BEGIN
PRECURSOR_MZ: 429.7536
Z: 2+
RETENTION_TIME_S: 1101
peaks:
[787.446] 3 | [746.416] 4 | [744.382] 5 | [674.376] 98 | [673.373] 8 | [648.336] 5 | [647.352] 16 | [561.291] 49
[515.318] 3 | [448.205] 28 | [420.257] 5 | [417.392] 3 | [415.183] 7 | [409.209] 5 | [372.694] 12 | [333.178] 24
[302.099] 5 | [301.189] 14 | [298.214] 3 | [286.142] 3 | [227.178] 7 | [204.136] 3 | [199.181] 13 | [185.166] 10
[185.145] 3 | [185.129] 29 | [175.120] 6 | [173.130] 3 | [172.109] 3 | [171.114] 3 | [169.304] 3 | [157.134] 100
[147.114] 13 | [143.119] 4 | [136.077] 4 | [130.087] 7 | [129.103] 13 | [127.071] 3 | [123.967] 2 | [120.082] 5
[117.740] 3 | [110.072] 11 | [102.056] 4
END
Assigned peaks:
147.11,y1 +K
333.18,y3 +GE
448.21,y4 +D
561.29,y5 +L
674.38,y6 +I
185.13,b2 +AI
298.21,b3 +I
129.10,y1-H2O
130.09,y1-NH3
157.13,a2
199.18,II-CO internal
227.18,II internal
286.14,LDG internal
302.10,DGE internal
415.18,LDGE internal
102.06,imm E
ID: AIILDGEK, confident, 99%
Precursor error: +7.9 ppm | Measured neutral mass: 857.493 Da | Cleavage: one end was not made by the enzyme | Order not shown by the fragments: A1-I2, G6-E7

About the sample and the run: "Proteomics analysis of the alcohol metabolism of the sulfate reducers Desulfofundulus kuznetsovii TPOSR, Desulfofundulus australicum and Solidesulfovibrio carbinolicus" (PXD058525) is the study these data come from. Sample conditions: material: cells; genotype: wild type; treatment: electron donor: methanol; dose: 20 mM; medium: sulfate basal medium with cobalt and vitamin B12; time: mid-exponential phase. Digestion protease: trypsin. Instrument: Orbitrap Exploris 480; fragmentation: HCD.